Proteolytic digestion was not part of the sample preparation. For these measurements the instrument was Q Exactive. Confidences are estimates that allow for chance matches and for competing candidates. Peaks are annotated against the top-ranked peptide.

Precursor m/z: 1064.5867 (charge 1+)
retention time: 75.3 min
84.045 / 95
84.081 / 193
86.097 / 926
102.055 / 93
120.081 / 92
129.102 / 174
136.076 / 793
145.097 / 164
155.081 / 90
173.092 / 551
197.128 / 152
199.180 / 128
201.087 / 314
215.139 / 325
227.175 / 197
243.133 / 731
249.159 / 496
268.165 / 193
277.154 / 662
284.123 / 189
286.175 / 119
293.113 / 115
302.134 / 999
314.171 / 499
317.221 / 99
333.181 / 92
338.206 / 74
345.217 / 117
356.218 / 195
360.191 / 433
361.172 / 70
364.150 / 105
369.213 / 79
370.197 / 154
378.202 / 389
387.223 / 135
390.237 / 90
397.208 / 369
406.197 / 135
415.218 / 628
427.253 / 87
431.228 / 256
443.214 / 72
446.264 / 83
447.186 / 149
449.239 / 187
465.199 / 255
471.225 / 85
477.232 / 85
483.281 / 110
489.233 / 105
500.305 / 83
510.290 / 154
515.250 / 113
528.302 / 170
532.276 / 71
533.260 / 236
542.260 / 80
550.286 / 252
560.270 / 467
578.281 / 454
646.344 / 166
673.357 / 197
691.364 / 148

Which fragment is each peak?
immonium E-H2O 84.045, immonium L/I 86.097, immonium E 102.055, immonium Y 136.076, y2-H2O 243.133, a2 249.159, internal LTA-H2O 268.165, b2 277.154, internal TAE-H2O 284.123, internal LTA 286.175, internal TAE 302.134, internal AEI 314.171, y3-H2O 356.218, b3 378.202, internal LTAE 415.218, internal AEIL 427.253, b4-H2O 431.228, b4 449.239, a5 550.286, b5-H2O 560.270, b5 578.281, b6-H2O 673.357, b6 691.364

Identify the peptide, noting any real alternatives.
{"YLTAEILEL": "high, 90%"}

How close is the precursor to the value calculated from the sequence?
The error is -0.7 ppm relative to the theoretical m/z of 1064.5874.

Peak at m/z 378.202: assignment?
mz=378.202; ion=b3; description=the first 3 residues (YLT), charge 1+

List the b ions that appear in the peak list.
b2, b3, b4, b5 and b6.